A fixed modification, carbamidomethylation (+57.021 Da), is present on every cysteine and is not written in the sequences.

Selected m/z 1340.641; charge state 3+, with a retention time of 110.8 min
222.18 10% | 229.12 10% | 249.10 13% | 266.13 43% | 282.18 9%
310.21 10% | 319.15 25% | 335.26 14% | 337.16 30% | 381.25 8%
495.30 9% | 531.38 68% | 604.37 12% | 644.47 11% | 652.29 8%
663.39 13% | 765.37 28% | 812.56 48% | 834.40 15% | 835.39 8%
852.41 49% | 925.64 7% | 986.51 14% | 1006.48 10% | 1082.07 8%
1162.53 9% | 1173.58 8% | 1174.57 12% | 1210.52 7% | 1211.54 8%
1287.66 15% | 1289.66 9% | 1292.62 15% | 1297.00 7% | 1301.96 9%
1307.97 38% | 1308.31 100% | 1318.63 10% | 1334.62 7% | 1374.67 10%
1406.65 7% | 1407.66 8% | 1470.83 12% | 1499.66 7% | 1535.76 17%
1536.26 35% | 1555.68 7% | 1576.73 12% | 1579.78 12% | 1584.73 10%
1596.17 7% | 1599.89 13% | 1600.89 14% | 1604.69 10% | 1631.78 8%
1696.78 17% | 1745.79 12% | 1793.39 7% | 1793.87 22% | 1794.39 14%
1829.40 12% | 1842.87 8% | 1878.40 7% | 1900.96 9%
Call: HQAPSMLSPGPALSSDS(+79.97)DK(+4.03)EGEDEGTEEELPALPVLAK(+4.03) [0.70]; or HQAPSMLSPGPALSS(+79.97)DSDK(+4.03)EGEDEGTEEELPALPVLAK(+4.03) [0.15]; or HQAPSMLSPGPALS(+79.97)SDSDK(+4.03)EGEDEGTEEELPALPVLAK(+4.03) [0.10]
Taxon: Homo sapiens
Peak identities (first sequence): precursor-H3PO4+++ iso1 (1308.31), y5 (531.38), b8 (852.41), y8 (812.56), b2 (266.13), precursor-H3PO4+++ (1307.97), y30-H3PO4++ iso1 (1536.26), b3 (337.16), b7 (765.37), b3-H2O (319.15), y34++ (1793.87), y30-H3PO4++ (1535.76), b8-H2O (834.40), b13 (1287.66), y3 (335.26), y15 iso1 (1600.89), y15 (1599.89), b2-NH3 (249.10), b16 (1576.73), y14 (1470.83), b12 (1174.57), y6 (644.47), y30++ (1584.73), y2 (222.18), b10 (1006.48), internal-LPV (310.21), b30++ (1604.69), b14 (1374.67), y18 (1900.96), internal-PAL (282.18), y22-H3PO4++ (1173.58), internal-ALPV (381.25), b8-NH3 (835.39), b6 (652.29), b30-H3PO4++ (1555.68), b30-NH3++ (1596.17), y9 (925.64), precursor-H2O+++ (1334.62), y35-H3PO4++ (1793.39)

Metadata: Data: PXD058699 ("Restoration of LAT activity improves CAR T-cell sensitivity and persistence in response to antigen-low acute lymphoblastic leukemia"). Sample origin: Homo sapiens. Conditions of this sample: strain: Jurkat (CD22BBz CAR clone) co-incubated with NALM6; material: cells; time: 15 min co-incubation; extract: phosphopeptides (TiO2 and Fe-NTA enrichment); fraction: high pH fraction 11. Digestion protease: trypsin. The spectra come from Q Exactive HF-X, and fragmentation was by HCD.